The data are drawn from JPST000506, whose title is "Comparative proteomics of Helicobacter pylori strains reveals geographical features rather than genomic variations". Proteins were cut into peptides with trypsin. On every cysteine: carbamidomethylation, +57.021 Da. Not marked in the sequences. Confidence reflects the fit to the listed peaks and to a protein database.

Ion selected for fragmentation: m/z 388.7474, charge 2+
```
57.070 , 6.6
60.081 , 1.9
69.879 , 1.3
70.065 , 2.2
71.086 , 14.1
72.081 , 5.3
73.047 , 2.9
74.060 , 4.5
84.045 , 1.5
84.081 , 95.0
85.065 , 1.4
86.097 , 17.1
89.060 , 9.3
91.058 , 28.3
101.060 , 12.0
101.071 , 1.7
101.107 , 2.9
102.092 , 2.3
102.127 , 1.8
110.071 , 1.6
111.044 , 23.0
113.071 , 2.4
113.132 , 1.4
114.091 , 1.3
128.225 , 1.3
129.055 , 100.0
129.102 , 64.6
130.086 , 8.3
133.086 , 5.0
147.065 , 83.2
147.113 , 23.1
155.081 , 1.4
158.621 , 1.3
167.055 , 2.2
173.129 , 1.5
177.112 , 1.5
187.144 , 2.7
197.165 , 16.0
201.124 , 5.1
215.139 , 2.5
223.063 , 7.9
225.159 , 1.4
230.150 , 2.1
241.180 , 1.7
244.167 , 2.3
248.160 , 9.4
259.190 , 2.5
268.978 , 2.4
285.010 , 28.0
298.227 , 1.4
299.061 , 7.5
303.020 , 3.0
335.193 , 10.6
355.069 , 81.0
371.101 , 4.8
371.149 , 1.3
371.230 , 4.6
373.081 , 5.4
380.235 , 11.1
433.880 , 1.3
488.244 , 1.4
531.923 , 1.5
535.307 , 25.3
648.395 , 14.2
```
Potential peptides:
#1 KISLSTK [98%]
PTMs: none
Calculated mass: 775.4804 Da
Precursor error: -0.1 ppm
Explained intensity: 37%
Bonds covered: 5 of 6
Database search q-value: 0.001
Measured neutral mass: 775.480 Da
Ions assigned:
immonium T	74.06
immonium K-17	84.08
immonium L/I	86.10
a1	101.11
y1-18	129.10
y1-17	130.09
y1	147.11
b2-17	225.16
y2-18	230.15
y2	248.16
y3	335.19
precursor-17^2+	380.24
y5	535.31
y6	648.40